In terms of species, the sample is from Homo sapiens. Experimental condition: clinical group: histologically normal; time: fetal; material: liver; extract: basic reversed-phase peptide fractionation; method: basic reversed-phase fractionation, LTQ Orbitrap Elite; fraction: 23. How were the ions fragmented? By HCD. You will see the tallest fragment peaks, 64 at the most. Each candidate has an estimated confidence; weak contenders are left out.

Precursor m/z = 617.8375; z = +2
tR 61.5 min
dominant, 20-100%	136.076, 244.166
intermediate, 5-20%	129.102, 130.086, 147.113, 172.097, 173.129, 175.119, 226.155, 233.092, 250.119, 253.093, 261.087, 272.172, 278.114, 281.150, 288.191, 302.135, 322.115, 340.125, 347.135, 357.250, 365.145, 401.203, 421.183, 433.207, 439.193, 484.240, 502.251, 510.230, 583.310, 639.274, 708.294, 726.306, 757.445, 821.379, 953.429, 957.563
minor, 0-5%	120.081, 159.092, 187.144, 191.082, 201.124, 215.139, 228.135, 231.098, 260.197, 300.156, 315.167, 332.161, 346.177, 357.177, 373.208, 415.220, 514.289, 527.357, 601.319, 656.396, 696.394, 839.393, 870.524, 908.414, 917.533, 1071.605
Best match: YNSLTEAVLPK
How sure: very high
Elemental formula: C56H91N13O18 | Precursor error: -0.0 ppm | Bonds covered: 9 of 10 | From protein: Protein NipSnap homolog 1 (NIPSNAP1, Q9BPW8) | Protein's organism: Homo sapiens | Neutral mass: 1233.660 Da | Order not shown by the fragments: A7-V8
Fragment ions: 129.10 is y1-H2O | 130.09 is y1-NH3 | 136.08 is Y immonium | 147.11 is y1 | 173.13 is internal-SL-CO | 187.14 is internal-LT-CO | 201.12 is internal-SL | 215.14 is internal-LT | 226.16 is y2-H2O | 231.10 is internal-TE | 244.17 is y2 | 250.12 is a2 | 261.09 is b2-NH3 | 278.11 is b2 | 300.16 is internal-EAV | 302.14 is internal-TEA | 315.17 is internal-NSL | 347.14 is b3-H2O | 357.25 is y3 | 365.15 is b3 | 401.20 is internal-TEAV | 415.22 is internal-LTEA | 527.36 is y5 | 656.40 is y6 | 757.45 is y7 | 870.52 is y8 | 957.56 is y9 | 1071.61 is y10